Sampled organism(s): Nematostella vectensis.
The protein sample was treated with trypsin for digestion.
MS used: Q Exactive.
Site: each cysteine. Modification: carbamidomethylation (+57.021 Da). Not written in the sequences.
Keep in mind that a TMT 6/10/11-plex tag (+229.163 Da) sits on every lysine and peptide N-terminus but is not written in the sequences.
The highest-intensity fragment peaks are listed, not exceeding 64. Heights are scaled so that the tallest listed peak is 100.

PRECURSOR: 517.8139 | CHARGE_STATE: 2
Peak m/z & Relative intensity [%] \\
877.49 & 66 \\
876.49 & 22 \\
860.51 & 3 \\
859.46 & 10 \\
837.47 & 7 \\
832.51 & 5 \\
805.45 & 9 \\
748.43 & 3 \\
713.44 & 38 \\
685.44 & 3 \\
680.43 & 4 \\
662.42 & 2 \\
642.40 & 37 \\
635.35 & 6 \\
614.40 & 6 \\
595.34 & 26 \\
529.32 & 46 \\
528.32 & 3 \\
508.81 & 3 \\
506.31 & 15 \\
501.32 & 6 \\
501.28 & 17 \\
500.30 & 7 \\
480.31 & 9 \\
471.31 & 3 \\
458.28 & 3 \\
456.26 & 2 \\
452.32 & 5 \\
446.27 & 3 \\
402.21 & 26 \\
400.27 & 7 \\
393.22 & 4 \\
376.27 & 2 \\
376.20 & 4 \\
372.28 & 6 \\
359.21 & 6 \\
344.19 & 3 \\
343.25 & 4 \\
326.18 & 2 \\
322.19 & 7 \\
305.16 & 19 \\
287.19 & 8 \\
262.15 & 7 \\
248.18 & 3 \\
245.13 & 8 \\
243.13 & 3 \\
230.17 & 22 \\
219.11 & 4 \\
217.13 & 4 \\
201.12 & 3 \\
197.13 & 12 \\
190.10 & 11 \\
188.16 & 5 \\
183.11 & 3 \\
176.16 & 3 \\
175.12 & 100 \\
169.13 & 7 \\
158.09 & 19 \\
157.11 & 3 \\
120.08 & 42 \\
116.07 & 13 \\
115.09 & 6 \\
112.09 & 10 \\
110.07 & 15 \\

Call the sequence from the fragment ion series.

Neutral mass 1033.613 Da (precursor m/z 517.8139, 2+).

In the y series, reading runs from the C-terminus and begins at water plus a proton (19.018):
y1 175.12: +156.10 = R
y2 322.19: +147.07 = F
y3 393.22: +71.03 = A
y4 506.31: +113.09 = L/I
y5 635.35: +129.04 = E
y6 748.43: +113.08 = L/I
Taking the last y ion from MH+ leaves 286.19 = G with the terminal +229.16

b ions in order from the N-terminus, measured from a proton (1.007):
b1 287.19: +286.18 = G with the terminal +229.16
b2 400.27: +113.08 = L/I
b3 529.32: +129.05 = E
b4 642.40: +113.08 = L/I
b5 713.44: +71.04 = A
b6 860.51: +147.07 = F
From the end of the b ladder to the whole peptide (MH+, less water): 156.10 = R

The peptide in the match is GIEIAFR, at 1033.612 Da by calculation. Telling L from I takes more than these masses.

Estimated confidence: 99%
Interpreted peaks:
mz,ion
112.09,imm R-NH3
120.08,imm F
157.11,y1-H2O
158.09,y1-NH3
175.12,y1
219.11,internal AF
230.17,cleaved tag
243.13,internal IE
287.19,b1
305.16,y2-NH3
322.19,y2
372.28,a2
376.20,y3-NH3
393.22,y3
400.27,b2
501.32,a3
506.31,y4
508.81,p-H2O++
529.32,b3
614.40,a4
635.35,y5
642.40,b4
685.44,a5
713.44,b5
748.43,y6
832.51,a6
860.51,b6